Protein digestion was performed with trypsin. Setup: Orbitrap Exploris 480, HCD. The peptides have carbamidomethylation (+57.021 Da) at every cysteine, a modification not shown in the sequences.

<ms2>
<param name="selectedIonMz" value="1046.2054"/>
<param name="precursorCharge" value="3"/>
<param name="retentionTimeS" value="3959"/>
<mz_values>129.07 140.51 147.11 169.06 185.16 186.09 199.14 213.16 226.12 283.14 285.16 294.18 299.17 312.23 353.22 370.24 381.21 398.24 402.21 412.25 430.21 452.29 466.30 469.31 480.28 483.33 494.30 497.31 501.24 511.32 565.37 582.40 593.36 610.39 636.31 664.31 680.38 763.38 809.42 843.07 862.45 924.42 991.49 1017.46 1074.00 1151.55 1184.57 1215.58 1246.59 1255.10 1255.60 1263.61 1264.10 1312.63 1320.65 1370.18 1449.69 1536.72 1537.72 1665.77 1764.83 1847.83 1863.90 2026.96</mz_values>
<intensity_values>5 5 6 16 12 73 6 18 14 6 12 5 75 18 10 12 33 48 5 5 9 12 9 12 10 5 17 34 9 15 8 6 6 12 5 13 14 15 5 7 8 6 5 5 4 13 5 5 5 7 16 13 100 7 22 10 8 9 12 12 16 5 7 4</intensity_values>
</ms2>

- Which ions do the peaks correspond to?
  147.11,y1 +K
294.18,y2 +F
381.21,y3 +S
494.30,y4 +I
680.38,y5 +W
809.42,y6 +E
1184.57,y9 +NNF
1312.63,y10 +Q
1449.69,y11 +H
1536.72,y12 +S
1665.77,y13 +Q(deam)
1764.83,y14 +V
1863.90,y15 +V
2026.96,y16 +Y
1151.55,y19++ +GFA
1215.58,y20++ +Q
1264.10,y21++ +P
1320.65,y22++ +I
1370.18,y23++ +V
186.09,b2 +GQ
299.17,b3 +L
398.24,b4 +V
497.31,b5 +V
610.39,b6 +I
1255.10,y21-H2O++
1255.60,y21-NH3++
169.06,b2-NH3
480.28,b5-NH3
593.36,b6-NH3
370.24,a4
469.31,a5
582.40,a6
185.16,int(LV-CO)
199.14,int(VV)
213.16,int(LV)
226.12,int(PQ)
283.14,int(PQG)
312.23,int(LVV)
430.21,int(PQGF)
501.24,int(PQGFA)
664.31,int(PQGFAY)
1537.72,y12 isotope

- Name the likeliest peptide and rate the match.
  GQLVVIPQGFAYVVQ(deam)SHQNNFEWISFK
P(correct): 0.98

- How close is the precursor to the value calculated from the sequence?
  theoretical_mz=1046.2012; error=+4.0 ppm.

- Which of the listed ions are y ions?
  y1, y2, y3, y4, y5, y6, y9, y10, y11, y12, y13, y14, y15, y16, y19, y20, y21, y22 and y23.

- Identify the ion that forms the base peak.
  The identity of the m/z 1264.10 peak is y21++: the last 21 residues (PQGFAYVVQSHQNNFEWISFK), charge 2+.

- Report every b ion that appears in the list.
  b2, b3, b4, b5 and b6.